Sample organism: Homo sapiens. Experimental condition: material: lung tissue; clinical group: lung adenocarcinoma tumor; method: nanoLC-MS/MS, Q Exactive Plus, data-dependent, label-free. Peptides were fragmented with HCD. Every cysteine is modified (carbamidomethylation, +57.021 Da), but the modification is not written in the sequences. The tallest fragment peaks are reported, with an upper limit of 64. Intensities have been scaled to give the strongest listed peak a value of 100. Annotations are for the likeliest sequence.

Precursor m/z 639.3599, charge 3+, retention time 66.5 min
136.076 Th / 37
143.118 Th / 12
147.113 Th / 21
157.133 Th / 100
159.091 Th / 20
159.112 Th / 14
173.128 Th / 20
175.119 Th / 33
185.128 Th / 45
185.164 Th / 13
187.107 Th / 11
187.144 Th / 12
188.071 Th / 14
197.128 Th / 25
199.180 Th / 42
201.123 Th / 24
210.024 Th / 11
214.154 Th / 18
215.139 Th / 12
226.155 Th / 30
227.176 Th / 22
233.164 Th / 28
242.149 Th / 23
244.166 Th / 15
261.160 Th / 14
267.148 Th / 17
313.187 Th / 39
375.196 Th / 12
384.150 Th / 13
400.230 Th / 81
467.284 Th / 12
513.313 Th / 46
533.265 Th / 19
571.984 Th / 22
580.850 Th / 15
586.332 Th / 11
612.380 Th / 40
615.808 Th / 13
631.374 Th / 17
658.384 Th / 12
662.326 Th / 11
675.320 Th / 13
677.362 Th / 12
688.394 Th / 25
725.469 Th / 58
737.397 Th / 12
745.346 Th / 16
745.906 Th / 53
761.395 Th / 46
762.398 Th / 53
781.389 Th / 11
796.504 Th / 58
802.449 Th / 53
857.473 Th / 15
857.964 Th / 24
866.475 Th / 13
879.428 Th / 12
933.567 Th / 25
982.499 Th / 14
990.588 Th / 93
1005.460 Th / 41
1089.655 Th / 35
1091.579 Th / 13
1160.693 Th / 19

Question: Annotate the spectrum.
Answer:
- y1, 175.119
- y4, 400.230
- y5, 513.313
- y6, 612.380
- y7, 725.469
- y8, 796.504
- y9, 933.567
- y9 2+, 467.284
- y10, 990.588
- y11, 1089.655
- y12, 1160.693
- y12 2+, 580.850
- y13 2+, 631.374
- y14 2+, 688.394
- y15 2+, 745.906
- y16 2+, 802.449
- y17 2+, 866.475
- b2, 185.128
- b3, 313.187
- y15-NH3 2+, 737.397
- y17-H2O 2+, 857.473
- y17-NH3 2+, 857.964
- a2, 157.133
- int(LQ-CO), 214.154
- int(LQ), 242.149

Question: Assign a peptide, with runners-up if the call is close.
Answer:
#1 ALQIN(deam)NTAVGHALVLPAGR (prob. 90%)
#2 ALQINN(deam)TAVGHALVLPAGR (prob. 5%)